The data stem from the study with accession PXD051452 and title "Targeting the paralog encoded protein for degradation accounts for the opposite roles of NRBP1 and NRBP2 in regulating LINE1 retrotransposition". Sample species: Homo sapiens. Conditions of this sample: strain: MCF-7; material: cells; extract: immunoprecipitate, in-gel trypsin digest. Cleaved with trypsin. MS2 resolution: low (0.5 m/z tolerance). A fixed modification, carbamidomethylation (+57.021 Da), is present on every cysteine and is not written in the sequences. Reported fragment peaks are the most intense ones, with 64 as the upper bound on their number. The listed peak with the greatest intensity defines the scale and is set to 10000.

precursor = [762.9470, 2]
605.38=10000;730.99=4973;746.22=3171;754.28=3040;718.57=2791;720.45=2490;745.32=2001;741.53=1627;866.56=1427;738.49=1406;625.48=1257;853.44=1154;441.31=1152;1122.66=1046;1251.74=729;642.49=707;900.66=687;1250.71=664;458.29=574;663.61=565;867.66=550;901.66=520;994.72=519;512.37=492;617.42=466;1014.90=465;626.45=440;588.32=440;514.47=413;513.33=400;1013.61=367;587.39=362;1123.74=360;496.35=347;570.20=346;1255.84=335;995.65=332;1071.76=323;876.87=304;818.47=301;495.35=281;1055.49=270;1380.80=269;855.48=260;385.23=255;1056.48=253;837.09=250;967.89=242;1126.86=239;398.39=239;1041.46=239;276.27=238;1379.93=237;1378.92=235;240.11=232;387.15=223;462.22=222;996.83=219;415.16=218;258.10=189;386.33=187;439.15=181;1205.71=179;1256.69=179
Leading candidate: LREIILQQQQQK
P(correct): 0.99
Chemical formula: C66H117N21O20; Precursor error: +0.7 ppm; Bonds covered: 9 of 11; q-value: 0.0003; Organism: Homo sapiens; Stretches of unproven order: L1-R2, E3-I4
Labelled peaks: [(754.28, "prec-H2O++"), (720.45, "b6-H2O"), (866.56, "b7"), (738.49, "b6"), (625.48, "b5"), (1122.66, "b9"), (900.66, "y7"), (1250.71, "b10"), (867.66, "b7 isotope"), (994.72, "b8"), (512.37, "b4"), (626.45, "b5 isotope"), (1013.61, "y8"), (1123.74, "b9 isotope"), (1255.84, "y10"), (495.35, "b4-NH3"), (385.23, "y3-H2O"), (1379.93, "b11 isotope"), (1378.92, "b11"), (258.10, "y2-NH3"), (1256.69, "y10 isotope")]